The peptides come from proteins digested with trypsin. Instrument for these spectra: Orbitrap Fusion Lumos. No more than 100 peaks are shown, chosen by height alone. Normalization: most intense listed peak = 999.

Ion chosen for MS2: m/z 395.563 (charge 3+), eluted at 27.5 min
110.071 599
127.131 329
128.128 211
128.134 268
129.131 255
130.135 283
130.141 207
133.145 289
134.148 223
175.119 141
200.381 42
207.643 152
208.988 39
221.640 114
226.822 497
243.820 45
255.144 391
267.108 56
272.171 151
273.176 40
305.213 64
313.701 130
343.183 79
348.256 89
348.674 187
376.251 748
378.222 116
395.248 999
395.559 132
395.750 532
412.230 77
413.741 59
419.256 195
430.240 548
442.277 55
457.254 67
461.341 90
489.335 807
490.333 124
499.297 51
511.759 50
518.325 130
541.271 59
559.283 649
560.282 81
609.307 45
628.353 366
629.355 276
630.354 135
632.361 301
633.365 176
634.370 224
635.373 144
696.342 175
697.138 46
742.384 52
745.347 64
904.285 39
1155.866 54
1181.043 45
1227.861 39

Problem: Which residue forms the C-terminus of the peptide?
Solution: R, that is, arginine.

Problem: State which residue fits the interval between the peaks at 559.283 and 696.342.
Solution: With a residue mass of 137.059, histidine (H) matches the gap of 137.059.

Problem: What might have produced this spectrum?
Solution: (+304.21)-AIHEASPR
P(correct): 99%

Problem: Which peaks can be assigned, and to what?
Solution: 489.335 b2; 376.251 b1; 559.283 y5; 110.071 immonium H; 430.240 y4; 255.144 y2-NH3; 127.131 reporter ion; 133.145 reporter ion; 130.135 reporter ion; 128.134 reporter ion; 129.131 reporter ion; 134.148 reporter ion; 128.128 reporter ion; 130.141 reporter ion; 348.674 y6^2+; 696.342 y6; 272.171 y2; 175.119 y1; 395.559 precursor^3+; 313.701 b3^2+; 378.222 b4^2+; 461.341 a2; 348.256 a1; 560.282 y5 isotope; 412.230 y4-H2O; 457.254 b6^2+; 305.213 tag ion; 413.741 b5^2+; 541.271 y5-H2O; 267.108 internal HE; 273.176 y2 isotope

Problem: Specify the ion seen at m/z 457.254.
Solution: The m/z 457.254 peak is b6^2+, meaning the first 6 residues (AIHEAS), charge 2+.

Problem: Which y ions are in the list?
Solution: y1, y2, y4, y5 and y6.

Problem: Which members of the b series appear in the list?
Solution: b1, b2, b3, b4, b5 and b6.

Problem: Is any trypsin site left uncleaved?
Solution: None.